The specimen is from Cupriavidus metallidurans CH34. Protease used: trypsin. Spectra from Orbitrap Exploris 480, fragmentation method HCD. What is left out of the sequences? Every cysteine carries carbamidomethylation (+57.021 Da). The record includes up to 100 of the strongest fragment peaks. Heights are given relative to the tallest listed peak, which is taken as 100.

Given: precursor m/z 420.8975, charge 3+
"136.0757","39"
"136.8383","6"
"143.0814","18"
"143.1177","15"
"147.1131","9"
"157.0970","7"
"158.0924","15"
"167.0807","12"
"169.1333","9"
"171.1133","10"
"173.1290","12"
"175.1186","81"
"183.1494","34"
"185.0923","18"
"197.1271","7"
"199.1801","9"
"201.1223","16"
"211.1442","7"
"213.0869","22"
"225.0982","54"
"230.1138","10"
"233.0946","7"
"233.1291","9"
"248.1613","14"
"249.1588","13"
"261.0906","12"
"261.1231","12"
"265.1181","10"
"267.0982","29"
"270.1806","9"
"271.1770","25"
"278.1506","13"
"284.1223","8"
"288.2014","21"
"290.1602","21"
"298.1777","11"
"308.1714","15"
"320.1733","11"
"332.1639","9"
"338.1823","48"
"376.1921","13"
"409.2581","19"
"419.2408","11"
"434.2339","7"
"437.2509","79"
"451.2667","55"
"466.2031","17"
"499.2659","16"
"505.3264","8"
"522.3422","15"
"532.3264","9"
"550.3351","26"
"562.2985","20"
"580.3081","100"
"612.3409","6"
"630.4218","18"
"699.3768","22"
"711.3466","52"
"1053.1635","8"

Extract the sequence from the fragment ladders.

Neutral mass 1259.671 Da (precursor m/z 420.8975, 3+).

In the y series, reading runs from the C-terminus and begins at water plus a proton (19.018):
y1 175.1186: +156.1008 = R
y2 288.2014: +113.0828 = L/I
y3 451.2667: +163.0653 = Y
y4 580.3081: +129.0414 = E
y5 711.3466: +131.0385 = M
Intact peptide (MH+) less the final y ion: 549.33 = a gap (residues unknown)

b ions, from the N-terminus, starting at a proton (1.007):
b2 225.0982: +224.0909 = a gap, perhaps H + S
b3 338.1823: +113.0841 = L/I
b4 437.2509: +99.0686 = V
b5 550.3351: +113.0842 = L/I

The steps fix [gap 224.0909]LVLMEYLR, where a mass stands for residues that they leave open. L stands for leucine or isoleucine, which have the same mass.

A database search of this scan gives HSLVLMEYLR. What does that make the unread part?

224.0909 Da is HS, whose residues add up to 224.091.
The whole peptide comes to 1259.670 Da, against 1259.671 measured.

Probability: 0.99
Fragment ions:
  580.3081 y_4+
  175.1186 y_1+
  437.2509 b_4+
  451.2667 y_3+
  225.0982 b_2+
  711.3466 y_5+
  338.1823 b_3+
  136.0757 imm. Y
  550.3351 b_5+
  271.1770 y_2-NH3+
  288.2014 y_2+
  562.2985 y_4-H2O+
  409.2581 a_4+
  201.1223 internal SL
  522.3422 a_5+
  158.0924 y_1-NH3+
  173.1290 internal SL-CO
  261.0906 internal ME
  320.1733 b_3-H2O+
  419.2408 b_4-H2O+
  532.3264 b_5-H2O+
  233.0946 internal ME-CO